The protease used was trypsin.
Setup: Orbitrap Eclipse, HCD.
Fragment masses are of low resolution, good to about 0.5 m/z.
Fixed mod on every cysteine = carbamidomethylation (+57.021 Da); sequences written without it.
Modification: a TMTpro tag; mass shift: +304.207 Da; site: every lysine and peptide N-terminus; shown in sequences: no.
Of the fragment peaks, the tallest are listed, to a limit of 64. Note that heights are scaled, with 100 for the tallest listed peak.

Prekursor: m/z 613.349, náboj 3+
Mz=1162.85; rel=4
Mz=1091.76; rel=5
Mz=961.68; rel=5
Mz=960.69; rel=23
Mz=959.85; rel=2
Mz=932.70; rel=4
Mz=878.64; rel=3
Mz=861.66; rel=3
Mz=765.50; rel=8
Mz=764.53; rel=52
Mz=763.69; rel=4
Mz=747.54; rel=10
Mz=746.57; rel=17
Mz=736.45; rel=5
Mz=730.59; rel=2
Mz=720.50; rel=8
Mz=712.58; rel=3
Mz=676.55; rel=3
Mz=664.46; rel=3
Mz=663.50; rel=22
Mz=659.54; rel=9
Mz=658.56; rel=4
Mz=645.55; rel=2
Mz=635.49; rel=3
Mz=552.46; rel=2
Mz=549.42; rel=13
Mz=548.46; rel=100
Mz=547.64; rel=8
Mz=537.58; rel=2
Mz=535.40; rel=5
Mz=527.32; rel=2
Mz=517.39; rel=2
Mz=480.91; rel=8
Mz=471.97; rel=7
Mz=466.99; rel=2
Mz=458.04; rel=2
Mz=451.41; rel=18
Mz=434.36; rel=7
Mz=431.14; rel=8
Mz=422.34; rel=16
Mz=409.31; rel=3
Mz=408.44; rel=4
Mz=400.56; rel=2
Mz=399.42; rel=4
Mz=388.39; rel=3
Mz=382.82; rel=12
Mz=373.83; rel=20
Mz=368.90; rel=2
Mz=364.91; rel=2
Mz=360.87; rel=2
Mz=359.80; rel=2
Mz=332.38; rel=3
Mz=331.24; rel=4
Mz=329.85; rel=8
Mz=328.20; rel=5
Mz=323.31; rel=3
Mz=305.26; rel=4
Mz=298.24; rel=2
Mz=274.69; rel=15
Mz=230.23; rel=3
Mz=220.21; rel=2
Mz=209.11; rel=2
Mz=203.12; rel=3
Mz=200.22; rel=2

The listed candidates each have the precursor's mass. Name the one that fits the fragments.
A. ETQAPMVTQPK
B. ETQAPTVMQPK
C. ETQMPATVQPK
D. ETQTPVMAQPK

D
Matched b and y ion counts: 9 for A, 10 for B, 9 for C and 16 for D.

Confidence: secure, 99%
Annotated peaks:
274.69	y2++
382.82	b4++
422.34	b5-H2O++
451.41	y1
471.97	b6-H2O++
535.40	b2
548.46	y2
549.42	y2 M+1
635.49	a3
658.56	y3-H2O
659.54	y3-NH3
663.50	b3
664.46	b3 M+1
676.55	y3
746.57	b4-H2O
747.54	y4
764.53	b4
765.50	b4 M+1
878.64	y5
960.69	b6
961.68	b6 M+1
1091.76	b7